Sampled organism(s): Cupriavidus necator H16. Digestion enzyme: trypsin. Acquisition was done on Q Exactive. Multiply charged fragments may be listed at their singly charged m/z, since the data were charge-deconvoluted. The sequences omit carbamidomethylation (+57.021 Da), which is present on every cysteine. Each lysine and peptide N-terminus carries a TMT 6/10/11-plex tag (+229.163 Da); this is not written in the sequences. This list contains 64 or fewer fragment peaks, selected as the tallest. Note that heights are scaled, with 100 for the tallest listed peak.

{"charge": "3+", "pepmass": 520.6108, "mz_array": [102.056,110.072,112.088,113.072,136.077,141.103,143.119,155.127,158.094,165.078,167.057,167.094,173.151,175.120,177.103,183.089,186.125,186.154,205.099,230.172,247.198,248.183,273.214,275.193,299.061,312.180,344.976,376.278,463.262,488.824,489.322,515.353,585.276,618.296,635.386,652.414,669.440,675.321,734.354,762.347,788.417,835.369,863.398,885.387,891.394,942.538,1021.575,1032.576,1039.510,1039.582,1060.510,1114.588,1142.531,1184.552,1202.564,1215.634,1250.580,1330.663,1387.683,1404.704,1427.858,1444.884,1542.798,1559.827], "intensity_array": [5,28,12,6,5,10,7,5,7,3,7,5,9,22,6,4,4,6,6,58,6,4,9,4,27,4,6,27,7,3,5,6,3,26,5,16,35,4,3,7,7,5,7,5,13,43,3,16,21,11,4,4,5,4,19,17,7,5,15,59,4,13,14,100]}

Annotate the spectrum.
102.056: E immonium, 110.072: H immonium, 112.088: R-17 immonium, 230.172: cleaved tag, 376.278: y1, 463.262: y6-17^2, 515.353: y2-17, 618.296: b4, 652.414: y3-17, 669.440: y3, 675.321: b5, 734.354: a6, 762.347: b6, 863.398: a7, 891.394: b7, 942.538: y6, 1114.588: y8, 1184.552: b9, 1215.634: y9, 1559.827: prec

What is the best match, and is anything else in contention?
DTGDGSEHRK
Confidence in the match: 99%